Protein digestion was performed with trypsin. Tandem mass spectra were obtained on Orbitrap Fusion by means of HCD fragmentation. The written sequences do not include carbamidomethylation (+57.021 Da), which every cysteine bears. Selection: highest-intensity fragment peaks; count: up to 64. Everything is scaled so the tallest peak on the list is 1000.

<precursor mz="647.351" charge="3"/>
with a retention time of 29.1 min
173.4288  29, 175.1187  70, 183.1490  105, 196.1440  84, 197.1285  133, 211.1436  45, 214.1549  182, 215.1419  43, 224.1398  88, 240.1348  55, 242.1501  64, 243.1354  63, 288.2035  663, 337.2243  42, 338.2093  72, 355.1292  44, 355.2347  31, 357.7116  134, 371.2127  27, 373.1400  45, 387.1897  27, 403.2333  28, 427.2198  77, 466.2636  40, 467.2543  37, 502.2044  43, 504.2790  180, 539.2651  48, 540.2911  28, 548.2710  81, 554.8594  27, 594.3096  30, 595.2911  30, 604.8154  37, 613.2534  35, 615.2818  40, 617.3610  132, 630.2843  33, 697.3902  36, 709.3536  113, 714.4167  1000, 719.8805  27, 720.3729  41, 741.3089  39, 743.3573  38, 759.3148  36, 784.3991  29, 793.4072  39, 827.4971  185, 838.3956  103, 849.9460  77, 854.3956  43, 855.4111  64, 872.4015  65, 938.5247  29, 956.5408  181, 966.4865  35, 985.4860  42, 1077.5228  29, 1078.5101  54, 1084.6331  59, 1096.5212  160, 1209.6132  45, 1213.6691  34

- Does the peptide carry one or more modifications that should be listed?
  Negative.

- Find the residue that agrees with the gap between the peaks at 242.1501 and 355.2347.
  The distance between the peaks is 113.0846, which fits the residue mass of leucine or isoleucine (L/I), 113.0841.

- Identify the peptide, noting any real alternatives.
  QLLEQDEKELPITDLR - very strong

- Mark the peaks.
  y6: 714.4167
y2: 288.2035
y7: 827.4971
a2: 214.1549
y8: 956.5408
y4: 504.2790
b9-NH3: 1096.5212
y6++: 357.7116
y5: 617.3610
b6-H2O: 709.3536
int LP-CO: 183.1490
b7-H2O: 838.3956
b2-H2O: 224.1398
b9-H2O++: 548.2710
y14++: 849.9460
int PITD: 427.2198
b3-NH3: 338.2093
y1: 175.1187
b2: 242.1501
int LE: 243.1354
y9: 1084.6331
b10-NH3: 1209.6132
int LP: 211.1436
b3-H2O: 337.2243
y12-NH3++: 720.3729
b4-H2O: 466.2636
y13++: 793.4072
b4-NH3: 467.2543
b10-H2O++: 604.8154
y6-NH3: 697.3902
b8-H2O: 966.4865
y10: 1213.6691
b3: 355.2347
y13-H2O++: 784.3991
y8-H2O: 938.5247
y3: 403.2333
y12-H2O++: 719.8805
int EKE: 387.1897

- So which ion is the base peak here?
  Assignment for m/z 714.4167: y6, i.e. the last 6 residues (PITDLR), charge 1+.